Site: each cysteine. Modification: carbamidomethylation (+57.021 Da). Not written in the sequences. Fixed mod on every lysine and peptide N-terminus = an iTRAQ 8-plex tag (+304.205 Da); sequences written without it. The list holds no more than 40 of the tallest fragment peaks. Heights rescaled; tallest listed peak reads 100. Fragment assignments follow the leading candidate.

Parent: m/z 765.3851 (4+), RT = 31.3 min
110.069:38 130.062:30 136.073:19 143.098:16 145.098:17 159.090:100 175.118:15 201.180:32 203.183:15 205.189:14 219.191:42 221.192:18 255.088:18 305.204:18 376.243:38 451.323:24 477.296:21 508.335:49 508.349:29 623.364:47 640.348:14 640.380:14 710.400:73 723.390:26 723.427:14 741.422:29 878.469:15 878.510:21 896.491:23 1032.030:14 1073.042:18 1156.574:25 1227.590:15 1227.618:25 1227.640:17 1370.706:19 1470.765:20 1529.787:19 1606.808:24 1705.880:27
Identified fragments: 451.323 = y1 +K; 508.335 = y2 +G; 623.364 = y3 +D; 710.400 = y4 +S; 896.491 = y5 +W; 376.243 = b1 +A; 477.296 = b2 +T; 741.422 = b4 +YT; 1606.808 = b12; 1705.880 = b13 +V; 878.469 = y5-H2O; 723.390 = b4-H2O; 1073.042 = b17-H2O++; 1529.787 = precursor++; 110.069 = imm. H; 136.073 = imm. Y; 159.090 = imm. W
Call: ATYTLNEDGTVHVLNETWSDGK (probable, 90%)
PTMs: only the fixed ones | Formula: C120[13C]14H208N34[15N]2O45 | Calculated mass: 3057.5505 Da | Mass error: -12.8 ppm

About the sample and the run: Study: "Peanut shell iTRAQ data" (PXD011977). The analysed material came from Arachis hypogaea. Conditions of this sample: run type: fraction series; material: shell; extract: high-pH reversed-phase peptide fraction; itraq channels: mixed treatment conditions. Proteolysis was carried out with trypsin. Recorded on TripleTOF 5600.